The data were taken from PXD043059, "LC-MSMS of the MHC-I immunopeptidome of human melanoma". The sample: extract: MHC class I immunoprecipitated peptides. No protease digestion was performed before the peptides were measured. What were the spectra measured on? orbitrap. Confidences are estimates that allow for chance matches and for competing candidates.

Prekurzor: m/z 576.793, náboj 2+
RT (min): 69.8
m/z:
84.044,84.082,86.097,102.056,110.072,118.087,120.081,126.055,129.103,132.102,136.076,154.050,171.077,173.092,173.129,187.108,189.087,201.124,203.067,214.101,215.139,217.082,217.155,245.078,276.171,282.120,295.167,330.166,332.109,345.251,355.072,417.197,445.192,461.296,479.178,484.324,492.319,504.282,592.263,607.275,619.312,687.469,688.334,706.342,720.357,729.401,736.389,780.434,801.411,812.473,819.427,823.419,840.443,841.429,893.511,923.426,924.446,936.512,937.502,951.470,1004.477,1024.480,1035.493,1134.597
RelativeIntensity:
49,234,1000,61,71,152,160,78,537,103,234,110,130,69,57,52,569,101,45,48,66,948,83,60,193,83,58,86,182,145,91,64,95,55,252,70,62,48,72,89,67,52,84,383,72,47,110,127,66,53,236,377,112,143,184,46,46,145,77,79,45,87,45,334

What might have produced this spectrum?
  SEISDEFKVV, 99%

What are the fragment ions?
y1 = 118.087; y2 = 217.155; y3 = 345.251; y4 = 492.319; y6 = 736.389; y7 = 823.419; y8 = 936.512; b2 = 217.082; b3 = 330.166; b4 = 417.197; b9 = 1035.493; a2 = 189.087; internal IS-28 = 173.129; internal IS = 201.124; internal SD = 203.067; internal DE = 245.078; internal FK = 276.171; internal SDE = 332.109; internal EISD = 445.192; internal SDEF = 479.178; internal EFKV = 504.282; immonium E-18 = 84.044; immonium K-17 = 84.082; immonium L/I = 86.097; immonium E = 102.056; immonium F = 120.081

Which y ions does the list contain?
y1, y2, y3, y4, y6, y7 and y8.